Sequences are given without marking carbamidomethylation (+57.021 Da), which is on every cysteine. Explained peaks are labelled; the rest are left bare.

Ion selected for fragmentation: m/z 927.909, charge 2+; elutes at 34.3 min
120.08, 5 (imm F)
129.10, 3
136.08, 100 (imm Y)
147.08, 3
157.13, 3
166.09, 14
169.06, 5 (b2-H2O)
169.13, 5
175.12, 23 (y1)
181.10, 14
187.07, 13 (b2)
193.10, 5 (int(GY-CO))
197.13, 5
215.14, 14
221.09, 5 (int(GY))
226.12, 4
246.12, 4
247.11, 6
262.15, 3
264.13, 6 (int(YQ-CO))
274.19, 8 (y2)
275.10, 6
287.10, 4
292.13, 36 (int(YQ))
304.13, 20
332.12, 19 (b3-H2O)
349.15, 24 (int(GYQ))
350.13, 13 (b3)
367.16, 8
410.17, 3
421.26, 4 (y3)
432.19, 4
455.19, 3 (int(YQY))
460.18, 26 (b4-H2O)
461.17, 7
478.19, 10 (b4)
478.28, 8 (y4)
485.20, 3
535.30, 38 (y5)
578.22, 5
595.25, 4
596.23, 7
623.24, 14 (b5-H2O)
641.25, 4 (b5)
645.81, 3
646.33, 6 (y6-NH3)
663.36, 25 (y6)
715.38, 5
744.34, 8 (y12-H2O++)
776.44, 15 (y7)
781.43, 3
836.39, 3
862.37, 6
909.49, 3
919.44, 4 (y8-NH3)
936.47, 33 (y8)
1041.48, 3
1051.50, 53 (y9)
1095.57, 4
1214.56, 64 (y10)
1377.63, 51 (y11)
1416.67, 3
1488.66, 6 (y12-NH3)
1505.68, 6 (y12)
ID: EGYQYYDCLQGGFVR
Confidence in the match: 0.99
Modifications: only the fixed ones
Theoretical neutral mass: 1853.8043 Da
Intensity explained: 78%
Bond coverage: 13 of 14
Measured neutral mass: 1853.803 Da
Order taken from the database: E1-G2

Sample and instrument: Taxon: Homo sapiens. Recorded for this sample: material: urine; clinical group: healthy; extract: protein fraction (ultrafiltration retentate, digested); fraction: fraction 3-5; method: LC-MS/MS, Q Exactive. The peptide ions were fragmented by HCD.